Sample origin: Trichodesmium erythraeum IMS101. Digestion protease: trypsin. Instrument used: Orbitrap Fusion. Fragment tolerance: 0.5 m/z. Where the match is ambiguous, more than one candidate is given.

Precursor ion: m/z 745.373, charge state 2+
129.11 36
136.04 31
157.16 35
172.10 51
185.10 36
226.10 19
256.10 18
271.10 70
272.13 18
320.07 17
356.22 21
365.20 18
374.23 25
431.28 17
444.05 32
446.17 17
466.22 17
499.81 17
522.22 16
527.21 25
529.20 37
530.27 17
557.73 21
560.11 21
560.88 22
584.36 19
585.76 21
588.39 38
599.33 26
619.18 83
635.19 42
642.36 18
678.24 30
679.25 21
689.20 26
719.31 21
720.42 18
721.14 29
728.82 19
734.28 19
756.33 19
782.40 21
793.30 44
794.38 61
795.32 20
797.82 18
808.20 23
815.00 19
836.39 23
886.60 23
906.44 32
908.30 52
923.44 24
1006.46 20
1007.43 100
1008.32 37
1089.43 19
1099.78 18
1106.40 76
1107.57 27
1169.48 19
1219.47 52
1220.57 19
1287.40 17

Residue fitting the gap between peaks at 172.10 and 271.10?
With a residue mass of 99.07, valine (V) matches the gap of 99.00.

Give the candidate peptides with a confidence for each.
GNVLVVDDNQFNR (99%)

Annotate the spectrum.
b2 (172.10) | b3 (271.10) | a4 (356.22) | b5-NH3 (466.22) | y5 (678.24) | y6 (793.30) | b8-H2O (794.38) | y7 (908.30) | y8 (1007.43) | y8 isotope (1008.32) | y9-NH3 (1089.43) | y9 (1106.40) | y9 isotope (1107.57) | y10 (1219.47) | y10 isotope (1220.57)